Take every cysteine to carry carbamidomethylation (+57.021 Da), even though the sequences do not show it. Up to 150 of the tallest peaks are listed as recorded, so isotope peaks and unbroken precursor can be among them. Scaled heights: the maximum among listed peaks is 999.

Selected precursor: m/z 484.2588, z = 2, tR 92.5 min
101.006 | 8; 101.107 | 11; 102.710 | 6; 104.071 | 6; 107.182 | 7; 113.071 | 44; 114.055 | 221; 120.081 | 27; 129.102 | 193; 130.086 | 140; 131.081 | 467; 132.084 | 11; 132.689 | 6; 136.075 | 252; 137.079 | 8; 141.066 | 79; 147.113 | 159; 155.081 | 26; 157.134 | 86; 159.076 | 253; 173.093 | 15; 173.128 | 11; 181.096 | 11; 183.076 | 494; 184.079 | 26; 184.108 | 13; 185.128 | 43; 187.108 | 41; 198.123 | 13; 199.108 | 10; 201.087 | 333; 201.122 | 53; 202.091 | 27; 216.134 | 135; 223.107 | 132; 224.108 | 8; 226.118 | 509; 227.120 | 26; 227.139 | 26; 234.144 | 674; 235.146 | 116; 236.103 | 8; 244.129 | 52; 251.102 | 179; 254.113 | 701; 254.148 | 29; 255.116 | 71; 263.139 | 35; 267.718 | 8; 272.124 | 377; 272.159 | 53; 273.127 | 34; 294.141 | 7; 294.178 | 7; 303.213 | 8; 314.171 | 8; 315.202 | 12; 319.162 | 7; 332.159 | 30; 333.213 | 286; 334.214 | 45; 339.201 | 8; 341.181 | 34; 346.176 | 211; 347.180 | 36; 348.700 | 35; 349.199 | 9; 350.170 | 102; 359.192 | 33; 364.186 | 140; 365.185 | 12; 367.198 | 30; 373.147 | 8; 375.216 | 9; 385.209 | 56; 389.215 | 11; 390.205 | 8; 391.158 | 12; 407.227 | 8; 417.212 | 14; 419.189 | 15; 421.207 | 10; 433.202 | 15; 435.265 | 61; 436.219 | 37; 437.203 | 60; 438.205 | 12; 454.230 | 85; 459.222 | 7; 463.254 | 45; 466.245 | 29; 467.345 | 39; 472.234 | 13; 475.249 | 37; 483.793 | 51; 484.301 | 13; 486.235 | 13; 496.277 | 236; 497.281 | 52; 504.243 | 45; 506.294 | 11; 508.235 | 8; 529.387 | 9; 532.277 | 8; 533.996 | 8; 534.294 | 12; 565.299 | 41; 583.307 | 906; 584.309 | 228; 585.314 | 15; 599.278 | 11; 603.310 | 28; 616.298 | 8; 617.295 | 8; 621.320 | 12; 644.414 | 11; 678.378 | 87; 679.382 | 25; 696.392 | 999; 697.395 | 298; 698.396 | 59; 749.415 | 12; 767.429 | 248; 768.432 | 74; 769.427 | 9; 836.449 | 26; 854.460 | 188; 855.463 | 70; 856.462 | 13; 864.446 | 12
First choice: [+42.0106]-ASALSYVSK
Reliability: almost certain, 99%
Elemental formula: C43H70N10O15; Monoisotopic mass: 966.5022 Da; Error: +0.9 ppm; Bond coverage: 8 of 8; Source protein: Na(+)/citrate cotransporter (SLC13A5, Q86YT5); Location: 2-10; Observed mass: 966.503 Da; Residues whose order the peaks leave open: none
Ions assigned: y1 = 147.113 | y2 = 234.144 | y3 = 333.213 | y4 = 496.277 | y5 = 583.307 | y6 = 696.392 | y6(2+) = 348.700 | y7 = 767.429 | y8 = 854.460 | b1 = 114.055 | b2 = 201.087 | b3 = 272.124 | b4 = 385.209 | y1-H2O = 129.102 | y1-NH3 = 130.086 | y2-H2O = 216.134 | y3-H2O = 315.202 | y5-H2O = 565.299 | y6-H2O = 678.378 | y7-H2O = 749.415 | y7-H2O(2+) = 375.216 | y8-H2O = 836.449 | b2-H2O = 183.076 | b3-H2O = 254.113 | b4-H2O = 367.198 | b5-H2O = 454.230 | a2 = 173.093 | a3 = 244.129 | precursor-H2O(2+) = 475.249 | int SA-CO = 131.081 | int SA-H2O = 141.066 | int AL-CO = 157.134 | int SA = 159.076 | int LS-CO = 173.128 | int AL = 185.128 | int VS = 187.108 | int LS = 201.122 | int SY-CO = 223.107 | int YV-CO = 235.146 | int SY = 251.102 | int SAL-H2O = 254.148 | int YV = 263.139 | int SAL = 272.159 | int SYV-H2O = 332.159 | int LSY-H2O = 346.176 | int SYV = 350.170 | int SALS = 359.192 | int LSY = 364.186 | int SYVS = 437.203 | int LSYV = 463.254 | imm(K) = 101.107 | imm(Y) = 136.075 | int SA-CO isotope = 132.084 | imm(Y) isotope = 137.079 | b2-H2O isotope = 184.079 | b2 isotope = 202.091 | b3-H2O isotope = 255.116 | b3 isotope = 273.127 | y3 isotope = 334.214 | int LSY-H2O isotope = 347.180 | y6(2+) isotope = 349.199 | int SYVS isotope = 438.205 | y4 isotope = 497.281 | y5 isotope = 584.309 | y5 2nd isotope = 585.314 | y6-H2O isotope = 679.382 | y6 isotope = 697.395 | y6 2nd isotope = 698.396 | y7 isotope = 768.432 | y8 isotope = 855.463 | y8 2nd isotope = 856.462

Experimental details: Sample origin: Homo sapiens. Experimental condition: method: Q Exactive, LC-MS/MS. Proteins were cut into peptides with trypsin. Peptide fragmentation: HCD.